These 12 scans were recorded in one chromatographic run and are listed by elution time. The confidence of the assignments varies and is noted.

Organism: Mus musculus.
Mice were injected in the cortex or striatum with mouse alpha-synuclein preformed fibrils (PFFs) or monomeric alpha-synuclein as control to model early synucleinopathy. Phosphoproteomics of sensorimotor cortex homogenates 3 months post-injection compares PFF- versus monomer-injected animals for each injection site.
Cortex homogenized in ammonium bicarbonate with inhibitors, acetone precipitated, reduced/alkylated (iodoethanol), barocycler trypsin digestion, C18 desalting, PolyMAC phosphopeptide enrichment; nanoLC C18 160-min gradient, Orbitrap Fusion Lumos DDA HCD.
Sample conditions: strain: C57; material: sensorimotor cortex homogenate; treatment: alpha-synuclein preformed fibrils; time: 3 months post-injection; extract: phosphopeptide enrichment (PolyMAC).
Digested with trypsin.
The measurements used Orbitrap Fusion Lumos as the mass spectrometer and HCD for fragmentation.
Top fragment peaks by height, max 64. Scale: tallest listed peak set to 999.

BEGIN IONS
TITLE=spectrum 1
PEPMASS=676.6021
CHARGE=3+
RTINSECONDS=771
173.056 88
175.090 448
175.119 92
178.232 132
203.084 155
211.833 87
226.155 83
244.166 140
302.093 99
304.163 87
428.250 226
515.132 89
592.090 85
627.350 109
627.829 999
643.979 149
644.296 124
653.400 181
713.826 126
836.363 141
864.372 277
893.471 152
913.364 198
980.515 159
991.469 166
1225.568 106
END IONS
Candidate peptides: {"AMGDEDSDESGGGS[Phospho]PKPSPK": "fairly high"}
Share of listed intensity explained: 48%
Neutral mass: 2026.784 Da
Peak assignments: 175.090 a2+, 864.372 y18-H3PO4++, 428.250 y4+, 913.364 y18++, 653.400 y6+, 991.469 y10+, 980.515 y11-H3PO4+, 203.084 b2+, 244.166 y2+, 713.826 y15-H3PO4++, 173.056 int(GD), 226.155 y2-H2O+

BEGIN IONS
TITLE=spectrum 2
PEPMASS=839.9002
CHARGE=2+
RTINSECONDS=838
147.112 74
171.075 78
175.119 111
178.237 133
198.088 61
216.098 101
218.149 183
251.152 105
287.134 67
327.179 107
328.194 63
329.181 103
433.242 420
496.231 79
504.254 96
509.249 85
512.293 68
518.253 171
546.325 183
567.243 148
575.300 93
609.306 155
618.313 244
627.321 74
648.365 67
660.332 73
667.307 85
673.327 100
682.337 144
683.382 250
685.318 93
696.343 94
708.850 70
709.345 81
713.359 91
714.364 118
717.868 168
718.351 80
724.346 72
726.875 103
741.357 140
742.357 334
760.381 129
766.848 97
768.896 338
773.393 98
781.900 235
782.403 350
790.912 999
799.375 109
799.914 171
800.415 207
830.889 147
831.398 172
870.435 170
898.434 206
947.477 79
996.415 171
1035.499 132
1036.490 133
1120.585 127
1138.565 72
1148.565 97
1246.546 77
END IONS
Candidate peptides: {"RTS[Phospho]TQENVHLSQAK": "low", "RT[Phospho]STQENVHLSQAK": "very low", "RTST[Phospho]QENVHLSQAK": "very low"}
These differ only in where the modification sits.
Neutral mass: 1677.786 Da
Peak assignments, taking the likeliest candidate: 790.912 precursor-H3PO4++, 433.242 y4+, 683.382 y6+, 618.313 b11-H3PO4++, 898.434 b8-H3PO4+, 218.149 y2+, 546.325 y5+, 831.398 precursor-NH3++, 996.415 b8+, 518.253 b9-H3PO4++, 717.868 b13-H3PO4++, 567.243 b9++, 830.889 precursor-H2O++, 682.337 b12-H3PO4++, 1035.499 b9-H3PO4+, 799.375 b7-H3PO4+, 327.179 b3-H3PO4+, 251.152 int(HL), 329.181 y3-NH3+, 216.098 int(SQ), 1148.565 b10-H3PO4+, 766.848 b13++, 685.318 b6-H3PO4+, 667.307 b11++, 1246.546 b10+, 147.112 y1+, 287.134 int(SQA), 198.088 int(SQ-H2O)

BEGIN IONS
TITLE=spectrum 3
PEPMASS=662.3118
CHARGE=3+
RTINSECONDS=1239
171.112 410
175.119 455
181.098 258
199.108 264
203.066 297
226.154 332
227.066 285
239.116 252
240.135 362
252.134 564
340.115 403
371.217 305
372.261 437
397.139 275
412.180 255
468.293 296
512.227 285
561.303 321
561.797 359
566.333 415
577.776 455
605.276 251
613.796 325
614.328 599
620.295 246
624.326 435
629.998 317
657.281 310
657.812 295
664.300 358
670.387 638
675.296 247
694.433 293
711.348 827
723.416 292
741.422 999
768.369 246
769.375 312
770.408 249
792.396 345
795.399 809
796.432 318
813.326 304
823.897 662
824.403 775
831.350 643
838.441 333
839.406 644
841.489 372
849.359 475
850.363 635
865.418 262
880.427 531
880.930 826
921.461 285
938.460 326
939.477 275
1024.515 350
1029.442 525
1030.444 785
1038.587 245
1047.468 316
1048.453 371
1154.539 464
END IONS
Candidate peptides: {"AAMHTYSSPTVATQS[Phospho]PKK": "fairly high"}
Share of listed intensity explained: 24%
Neutral mass: 1983.914 Da
Peak assignments: 741.422 y7-H3PO4+, 839.406 y7+, 831.350 b8-H2O+, 670.387 y6-H3PO4+, 1029.442 b10-H2O+, 849.359 b8+, 372.261 y3+, 1047.468 b10+, 657.281 b6-H2O+, 371.217 y7-H3PO4++, 512.227 b5+, 675.296 b6+, 768.369 y6+, 1038.587 y10-H3PO4+

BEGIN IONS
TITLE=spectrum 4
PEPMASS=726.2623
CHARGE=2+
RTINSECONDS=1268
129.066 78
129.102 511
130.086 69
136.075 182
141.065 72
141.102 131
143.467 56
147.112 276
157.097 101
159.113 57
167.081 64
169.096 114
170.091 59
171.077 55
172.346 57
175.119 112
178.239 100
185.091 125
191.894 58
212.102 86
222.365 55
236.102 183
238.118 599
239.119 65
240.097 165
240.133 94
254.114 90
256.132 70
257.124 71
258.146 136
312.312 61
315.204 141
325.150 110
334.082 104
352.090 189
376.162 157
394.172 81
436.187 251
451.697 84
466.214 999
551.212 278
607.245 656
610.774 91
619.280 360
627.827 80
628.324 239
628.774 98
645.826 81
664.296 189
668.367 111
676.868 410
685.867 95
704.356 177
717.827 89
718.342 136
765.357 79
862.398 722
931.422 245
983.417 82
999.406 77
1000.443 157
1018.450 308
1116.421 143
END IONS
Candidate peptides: {"S[Phospho]APSS[Phospho]PTLDC[Carbamidomethyl]EK": "high"}
Share of listed intensity explained: 58%
Neutral mass: 1450.510 Da
Peak assignments: 466.214 y8-H3PO4++, 862.398 y7+, 607.245 y10++, 238.118 b3-H3PO4+, 129.102 y1-H2O+, 1018.450 y9-H3PO4+, 551.212 y4+, 147.112 y1+, 436.187 y3+, 931.422 y8-H3PO4+, 664.296 y5+, 352.090 int(PSS[Phospho]), 1116.421 y9+, 258.146 y2-H2O+, 141.102 int(AP-CO), 185.091 int(PS), 169.096 int(AP), 325.150 b4-H3PO4+, 334.082 int(PSS[Phospho]-H2O), 157.097 int(PS-CO), 141.065 b2-H3PO4+, 130.086 y1-NH3+, 167.081 int(PS-H2O)

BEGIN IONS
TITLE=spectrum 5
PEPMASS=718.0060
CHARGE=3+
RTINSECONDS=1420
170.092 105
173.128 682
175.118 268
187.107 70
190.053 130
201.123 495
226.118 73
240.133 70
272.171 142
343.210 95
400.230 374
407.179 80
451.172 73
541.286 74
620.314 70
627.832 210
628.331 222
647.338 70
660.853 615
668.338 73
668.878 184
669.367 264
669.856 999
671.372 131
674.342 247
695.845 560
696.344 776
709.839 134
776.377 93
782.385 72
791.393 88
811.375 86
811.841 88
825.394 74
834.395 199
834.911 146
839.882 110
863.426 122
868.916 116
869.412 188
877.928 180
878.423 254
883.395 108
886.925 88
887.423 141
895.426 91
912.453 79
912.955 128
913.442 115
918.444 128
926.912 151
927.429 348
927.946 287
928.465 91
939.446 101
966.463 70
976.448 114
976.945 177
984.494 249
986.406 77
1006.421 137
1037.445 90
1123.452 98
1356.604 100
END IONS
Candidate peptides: {"TVVSSGS[Phospho]AAGEGEVRPSTPQR": "low", "TVVSSGSAAGEGEVRPST[Phospho]PQR": "very low", "TVVSSGSAAGEGEVRPS[Phospho]TPQR": "very low"}
These differ only in where the modification sits.
Neutral mass: 2150.996 Da
Peak assignments, taking the likeliest candidate: 173.128 a2+, 201.123 b2+, 400.230 y3+, 175.118 y1+, 878.423 y18-H3PO4++ M+1, 628.331 y11++, 877.928 y18-H3PO4++, 976.945 y19++ M+1, 926.912 y18++, 976.448 y19++, 839.882 y16++, 883.395 y17++, 811.375 y15++, 668.338 y6-NH3+

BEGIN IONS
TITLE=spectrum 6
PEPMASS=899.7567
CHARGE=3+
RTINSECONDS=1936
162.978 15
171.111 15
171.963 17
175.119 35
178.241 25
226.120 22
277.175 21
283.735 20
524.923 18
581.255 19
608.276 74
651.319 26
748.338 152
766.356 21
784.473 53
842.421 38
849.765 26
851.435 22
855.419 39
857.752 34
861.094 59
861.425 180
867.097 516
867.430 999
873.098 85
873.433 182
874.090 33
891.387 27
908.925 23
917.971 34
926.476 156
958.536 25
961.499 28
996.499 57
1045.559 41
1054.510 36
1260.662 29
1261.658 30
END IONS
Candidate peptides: {"[Gln->pyro-Glu]-QPQRDAS[Phospho]PGRGSHSQSSSPGALTLGR": "fairly high"}
Share of listed intensity explained: 69%
Neutral mass: 2696.248 Da
Peak assignments: 867.430 precursor-H3PO4+++ M+1, 867.097 precursor-H3PO4+++, 926.476 y19++, 748.338 b7-H3PO4+, 608.276 b5+, 996.499 y21-H3PO4++, 784.473 y8+, 1045.559 y11+, 175.119 y1+, 917.971 y19-NH3++, 1261.658 y13+ M+1, 1260.662 y13+, 958.536 y10+, 226.120 int(PGA)

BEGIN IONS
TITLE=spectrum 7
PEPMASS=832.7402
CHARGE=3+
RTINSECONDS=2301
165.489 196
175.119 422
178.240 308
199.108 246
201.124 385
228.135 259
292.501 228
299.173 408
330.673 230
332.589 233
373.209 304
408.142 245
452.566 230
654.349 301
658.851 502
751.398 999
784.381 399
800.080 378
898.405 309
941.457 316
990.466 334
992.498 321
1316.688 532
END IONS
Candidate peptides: {"AAVGVTGNDITT[Phospho]PPNKEPPPSPEK": "very low", "AAVGVT[Phospho]GNDITTPPNKEPPPSPEK": "very low", "AAVGVTGNDIT[Phospho]TPPNKEPPPSPEK": "very low"}
These differ only in where the modification sits.
Neutral mass: 2495.199 Da
Peak assignments, taking the likeliest candidate: 751.398 y7+, 1316.688 y12+, 658.851 y12++, 299.173 b4+, 201.124 int(VT), 800.080 precursor-H3PO4+++, 990.466 y18-H2O++, 373.209 y3+, 654.349 y6+, 228.135 int(AVG)

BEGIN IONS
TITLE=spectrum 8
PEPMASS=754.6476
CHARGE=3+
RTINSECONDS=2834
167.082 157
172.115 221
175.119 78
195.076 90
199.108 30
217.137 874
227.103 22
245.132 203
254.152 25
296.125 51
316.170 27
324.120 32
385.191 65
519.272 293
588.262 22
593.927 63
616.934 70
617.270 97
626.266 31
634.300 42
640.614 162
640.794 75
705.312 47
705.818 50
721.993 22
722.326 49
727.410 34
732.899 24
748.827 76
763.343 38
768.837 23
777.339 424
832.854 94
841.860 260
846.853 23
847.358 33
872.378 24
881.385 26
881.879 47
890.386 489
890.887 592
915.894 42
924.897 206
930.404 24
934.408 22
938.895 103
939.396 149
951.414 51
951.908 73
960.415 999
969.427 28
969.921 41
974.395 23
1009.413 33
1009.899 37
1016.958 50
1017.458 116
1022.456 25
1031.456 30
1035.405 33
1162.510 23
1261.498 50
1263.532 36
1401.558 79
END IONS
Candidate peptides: {"MIAS[Phospho]PEGSETMREEDAC[Carbamidomethyl]LR": "high"}
Share of listed intensity explained: 75%
Neutral mass: 2260.921 Da
Peak assignments: 960.415 y17-H3PO4++, 217.137 a2+, 890.887 y15++ M+1, 890.386 y15++, 777.339 y13++, 519.272 y4+, 841.860 y14++, 924.897 y16-H3PO4++, 245.132 b2+, 1017.458 y18-H3PO4++ M+1, 617.270 y5-NH3+, 832.854 y14-H2O++, 175.119 y1+, 748.827 y12++, 640.794 y10++, 385.191 b4-H3PO4+, 705.818 y11++ M+1, 1016.958 y18-H3PO4++, 722.326 precursor-H3PO4+++ M+1, 881.879 y15-NH3++, 705.312 y11++, 634.300 y5+, 763.343 y6+, 1035.405 b18-H2O++, 1009.413 y17++, 1031.456 y8-NH3+, 199.108 int(PE-CO), 316.170 b3+, 881.385 y15-H2O++, 1162.510 y9-NH3+, 227.103 int(PE), 721.993 precursor-H3PO4+++

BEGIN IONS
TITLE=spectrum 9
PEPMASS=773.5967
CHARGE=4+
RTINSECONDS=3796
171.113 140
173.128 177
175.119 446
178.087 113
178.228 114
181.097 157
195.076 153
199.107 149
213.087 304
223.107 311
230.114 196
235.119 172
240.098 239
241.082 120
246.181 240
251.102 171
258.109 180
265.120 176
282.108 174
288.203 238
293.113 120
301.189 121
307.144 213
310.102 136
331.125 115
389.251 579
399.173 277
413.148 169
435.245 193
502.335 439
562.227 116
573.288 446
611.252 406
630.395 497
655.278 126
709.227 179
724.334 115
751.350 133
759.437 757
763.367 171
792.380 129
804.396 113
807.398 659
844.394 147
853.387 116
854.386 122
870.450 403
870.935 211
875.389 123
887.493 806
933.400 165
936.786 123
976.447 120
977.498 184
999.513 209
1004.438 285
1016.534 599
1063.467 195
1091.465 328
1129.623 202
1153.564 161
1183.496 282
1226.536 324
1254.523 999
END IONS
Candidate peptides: {"YSEDSRETTGGAPTMS[Phospho]PDLEQEQLTIR": "fairly high", "YSEDSRETTGGAPT[Phospho]MSPDLEQEQLTIR": "very low"}
These differ only in where the modification sits.
Share of listed intensity explained: 53%
Neutral mass: 3090.358 Da
Peak assignments, taking the likeliest candidate: 1254.523 b12+, 887.493 y7+, 759.437 y6+, 1016.534 y8+, 389.251 y3+, 630.395 y5+, 175.119 y1+, 502.335 y4+, 1226.536 a12+, 223.107 a2+, 213.087 int(PD), 1183.496 b11+, 240.098 int(EQ-H2O), 288.203 y2+, 999.513 y8-NH3+, 1129.623 y9+, 230.114 int(EQ-CO), 435.245 y7-H2O++, 258.109 int(EQ), 709.227 int(PTMS[Phospho]PD), 251.102 b2+, 181.097 int(PT-H2O), 199.107 int(PT), 171.113 int(PT-CO)

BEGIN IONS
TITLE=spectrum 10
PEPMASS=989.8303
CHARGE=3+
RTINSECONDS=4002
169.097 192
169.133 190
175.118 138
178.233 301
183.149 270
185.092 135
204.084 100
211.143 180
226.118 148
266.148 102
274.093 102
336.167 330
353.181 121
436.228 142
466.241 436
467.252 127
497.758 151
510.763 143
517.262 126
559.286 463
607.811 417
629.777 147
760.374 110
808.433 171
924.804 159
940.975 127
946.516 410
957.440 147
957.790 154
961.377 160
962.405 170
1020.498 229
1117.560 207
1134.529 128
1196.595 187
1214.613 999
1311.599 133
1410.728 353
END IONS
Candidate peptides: {"LPPASTPTSPSSPGLS[Phospho]PVPPPDKVDGFSR": "low", "LPPASTPTSPSS[Phospho]PGLSPVPPPDKVDGFSR": "very low", "LPPASTPTS[Phospho]PSSPGLSPVPPPDKVDGFSR": "very low", "LPPAST[Phospho]PTSPSSPGLSPVPPPDKVDGFSR": "very low"}
These differ only in where the modification sits.
Neutral mass: 2966.469 Da
Peak assignments, taking the likeliest candidate: 1214.613 y11+, 559.286 y10++, 466.241 y4+, 607.811 y11++, 1410.728 y13+, 183.149 a2+, 1020.498 y9+, 1117.560 y10+, 169.097 int(PA), 1196.595 y11-H2O+, 211.143 b2+, 808.433 y7+, 510.763 y9++, 175.118 y1+, 185.092 int(SP), 353.181 int(PPAS), 266.148 int(PPA)

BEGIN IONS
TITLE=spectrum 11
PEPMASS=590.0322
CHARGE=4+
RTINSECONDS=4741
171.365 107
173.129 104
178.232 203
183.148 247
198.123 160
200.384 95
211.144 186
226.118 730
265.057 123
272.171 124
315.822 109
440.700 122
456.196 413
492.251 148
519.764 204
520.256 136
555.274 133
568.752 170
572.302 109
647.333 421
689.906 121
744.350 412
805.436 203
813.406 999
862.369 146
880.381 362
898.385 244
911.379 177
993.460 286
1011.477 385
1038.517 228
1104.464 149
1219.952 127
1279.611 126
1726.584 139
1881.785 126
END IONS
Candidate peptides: {"LQTHDESSLPLPQPS[Phospho]PFMPR": "fairly high"}
Share of listed intensity explained: 66%
Neutral mass: 2356.100 Da
Peak assignments: 813.406 y7-H3PO4+, 226.118 int(PQ), 647.333 y5+, 456.196 y7++, 1011.477 b9+, 880.381 b8-H2O+, 993.460 b9-H2O+, 183.148 int(LP-CO), 898.385 b8+, 1038.517 y9-H3PO4+, 519.764 y9-H3PO4++, 211.144 int(LP), 911.379 y7+, 568.752 y9++, 198.123 int(PQ-CO), 272.171 y2+, 265.057 int(PS[Phospho])

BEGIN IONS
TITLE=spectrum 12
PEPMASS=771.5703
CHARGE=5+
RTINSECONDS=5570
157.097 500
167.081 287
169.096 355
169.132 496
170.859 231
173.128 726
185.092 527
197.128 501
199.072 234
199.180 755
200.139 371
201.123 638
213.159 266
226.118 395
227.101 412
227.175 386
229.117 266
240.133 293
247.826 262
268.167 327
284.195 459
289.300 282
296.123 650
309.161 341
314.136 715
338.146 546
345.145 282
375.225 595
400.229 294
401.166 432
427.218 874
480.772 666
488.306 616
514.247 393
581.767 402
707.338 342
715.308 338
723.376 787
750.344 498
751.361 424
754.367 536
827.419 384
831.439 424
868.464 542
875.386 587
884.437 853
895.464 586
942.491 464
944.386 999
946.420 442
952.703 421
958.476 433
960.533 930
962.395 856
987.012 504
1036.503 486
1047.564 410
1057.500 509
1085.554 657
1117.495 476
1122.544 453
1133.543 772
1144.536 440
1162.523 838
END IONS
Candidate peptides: {"AEHIC[Carbamidomethyl]TYSLSPSELPVASVEKDS[Phospho]PESPFEVIIDK": "low", "AEHIC[Carbamidomethyl]TYSLSPSELPVAS[Phospho]VEKDSPESPFEVIIDK": "very low", "AEHIC[Carbamidomethyl]TYSLSPS[Phospho]ELPVASVEKDSPESPFEVIIDK": "very low"}
These differ only in where the modification sits.
Neutral mass: 3852.815 Da
Peak assignments, taking the likeliest candidate: 944.386 b8-H2O+, 960.533 y8+, 427.218 int(PSEL), 962.395 b8+, 1162.523 b10+, 1133.543 y20++, 314.136 int(PSE), 480.772 y8++, 296.123 int(PSE-H2O), 488.306 y4+, 375.225 y3+, 875.386 b7+, 338.146 b3+, 401.166 int(SPSE), 1047.564 y9+, 581.767 b10++, 226.118 b4++, 268.167 int(PVA)